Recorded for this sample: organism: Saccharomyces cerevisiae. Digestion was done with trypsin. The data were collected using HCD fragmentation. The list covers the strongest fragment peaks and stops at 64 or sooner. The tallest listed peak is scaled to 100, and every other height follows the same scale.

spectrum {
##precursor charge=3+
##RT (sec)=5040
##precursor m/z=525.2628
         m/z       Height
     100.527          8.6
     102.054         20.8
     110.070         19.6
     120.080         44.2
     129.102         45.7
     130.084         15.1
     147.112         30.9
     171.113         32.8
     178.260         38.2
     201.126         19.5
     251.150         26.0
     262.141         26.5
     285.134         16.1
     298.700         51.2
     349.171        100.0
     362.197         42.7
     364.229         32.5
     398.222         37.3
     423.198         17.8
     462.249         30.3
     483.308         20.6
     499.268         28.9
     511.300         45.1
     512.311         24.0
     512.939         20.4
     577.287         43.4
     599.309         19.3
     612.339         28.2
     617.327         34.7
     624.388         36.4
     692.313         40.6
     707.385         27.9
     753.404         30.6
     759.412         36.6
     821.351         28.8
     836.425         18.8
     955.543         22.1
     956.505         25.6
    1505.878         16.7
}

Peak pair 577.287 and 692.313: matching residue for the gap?
With a residue mass of 115.027, aspartate (D) matches the gap of 115.026.

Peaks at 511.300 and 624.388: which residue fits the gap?
Between the peaks lies a gap of 113.088, matching leucine or isoleucine (L/I), for which the residue mass is 113.084.

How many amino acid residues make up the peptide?
Residue count: 13.

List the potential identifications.
ILHFLEEDDISDK 0.99

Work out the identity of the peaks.
147.112 y1 +K
262.141 y2 +D
349.171 y3 +S
462.249 y4 +I
577.287 y5 +D
692.313 y6 +D
821.351 y7 +E
364.229 b3 +ILH
511.300 b4 +F
624.388 b5 +L
129.102 y1-18
130.084 y1-17
483.308 a4
251.150 internal-LH
285.134 internal-HF
102.054 immonium E
110.070 immonium H
120.080 immonium F

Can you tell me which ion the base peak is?
The ion y3 gives the peak at m/z 349.171; it corresponds to the last 3 residues (SDK), charge 1+.

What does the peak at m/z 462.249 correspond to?
m/z: 462.249 | Ion: y4 | Description: the last 4 residues (ISDK), charge 1+